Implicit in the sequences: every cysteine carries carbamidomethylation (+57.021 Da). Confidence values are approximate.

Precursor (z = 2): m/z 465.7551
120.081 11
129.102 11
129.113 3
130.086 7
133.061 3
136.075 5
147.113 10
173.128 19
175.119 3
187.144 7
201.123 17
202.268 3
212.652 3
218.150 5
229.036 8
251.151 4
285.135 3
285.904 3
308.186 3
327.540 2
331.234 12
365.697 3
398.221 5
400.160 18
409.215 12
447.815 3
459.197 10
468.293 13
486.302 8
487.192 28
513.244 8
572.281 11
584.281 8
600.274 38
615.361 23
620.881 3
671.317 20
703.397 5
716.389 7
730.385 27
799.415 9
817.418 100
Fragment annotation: 147.113 y1 +K, 218.150 y2 +A, 331.234 y3 +L, 468.293 y4 +H, 615.361 y5 +F, 308.186 y5²⁺, 730.385 y6 +D, 365.697 y6²⁺, 817.418 y7 +S, 409.215 y7²⁺, 201.123 b2 +IS, 600.274 b5 +DFH, 129.102 y1-H2O, 130.086 y1-NH3, 799.415 y7-H2O, 173.128 a2, 572.281 a5, 251.151 int. HL, 285.135 int. FH, 398.221 int. FHL, 400.160 int. DFH, 487.192 int. SDFH, 513.244 int. DFHL, 120.081 immonium F
Proposed sequence: ISDFHLAK, 99%
Elemental formula: C43H67N11O12
Calculated monoisotopic mass: 929.4971 Da
Error: -1.5 ppm
Bond coverage: 7 of 7
Taxon: Homo sapiens
Residues whose order the peaks leave open: none

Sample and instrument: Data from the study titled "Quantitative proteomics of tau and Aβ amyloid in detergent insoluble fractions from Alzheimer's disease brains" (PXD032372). The sample comes from Homo sapiens. Recorded for this sample: material: frontal cortex; clinical group: Alzheimer's disease. Digested with trypsin. Recorded with HCD fragmentation (instrument: Orbitrap Eclipse).